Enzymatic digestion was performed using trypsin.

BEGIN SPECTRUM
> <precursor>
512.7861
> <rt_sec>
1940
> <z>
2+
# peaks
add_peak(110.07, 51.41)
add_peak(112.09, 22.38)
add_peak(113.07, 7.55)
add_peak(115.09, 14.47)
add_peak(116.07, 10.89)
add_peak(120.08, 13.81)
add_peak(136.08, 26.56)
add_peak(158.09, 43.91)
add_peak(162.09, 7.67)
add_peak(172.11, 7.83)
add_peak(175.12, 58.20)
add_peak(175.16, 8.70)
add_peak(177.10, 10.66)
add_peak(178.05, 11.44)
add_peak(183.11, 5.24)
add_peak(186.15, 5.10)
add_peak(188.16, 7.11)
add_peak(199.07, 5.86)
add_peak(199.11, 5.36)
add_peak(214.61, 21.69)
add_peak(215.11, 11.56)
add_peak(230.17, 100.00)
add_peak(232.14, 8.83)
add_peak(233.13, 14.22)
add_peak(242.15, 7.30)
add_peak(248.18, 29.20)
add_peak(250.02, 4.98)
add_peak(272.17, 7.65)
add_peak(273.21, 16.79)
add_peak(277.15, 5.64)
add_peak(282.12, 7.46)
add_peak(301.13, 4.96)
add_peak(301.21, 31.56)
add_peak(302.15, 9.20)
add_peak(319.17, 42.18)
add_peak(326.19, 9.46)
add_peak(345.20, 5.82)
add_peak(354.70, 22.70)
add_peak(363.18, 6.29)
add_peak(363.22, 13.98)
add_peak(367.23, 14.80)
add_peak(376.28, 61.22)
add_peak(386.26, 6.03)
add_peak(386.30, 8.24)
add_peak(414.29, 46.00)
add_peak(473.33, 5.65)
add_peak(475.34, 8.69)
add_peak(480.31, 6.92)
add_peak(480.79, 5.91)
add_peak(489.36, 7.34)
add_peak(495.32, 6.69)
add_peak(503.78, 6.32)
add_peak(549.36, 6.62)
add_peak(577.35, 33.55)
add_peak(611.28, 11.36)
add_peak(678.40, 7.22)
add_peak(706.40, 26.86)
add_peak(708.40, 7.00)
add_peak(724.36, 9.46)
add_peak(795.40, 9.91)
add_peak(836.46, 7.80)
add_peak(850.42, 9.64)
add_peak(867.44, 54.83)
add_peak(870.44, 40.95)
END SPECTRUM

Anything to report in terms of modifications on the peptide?
Yes. To report: a TMT 6/10/11-plex tag on the N-terminus.

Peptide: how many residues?
A total of 7 residues.

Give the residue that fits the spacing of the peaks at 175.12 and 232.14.
The match is glycine (G): gap 57.02, residue mass 57.02.

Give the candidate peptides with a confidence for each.
- [TMT6plex]-ALYESGR	confident

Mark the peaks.
112.09: immonium R-NH3 | 136.08: immonium Y | 158.09: y1-NH3 | 175.12: y1 | 215.11: y2-NH3 | 230.17: whole tag | 232.14: y2 | 273.21: a1 | 301.21: b1 | 302.15: y3-NH3 | 319.17: y3 | 386.30: a2 | 414.29: b2 | 503.78: precursor-H2O++ | 549.36: a3 | 577.35: b3 | 611.28: y5 | 678.40: a4 | 706.40: b4 | 724.36: y6

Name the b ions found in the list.
b1, b2, b3 and b4.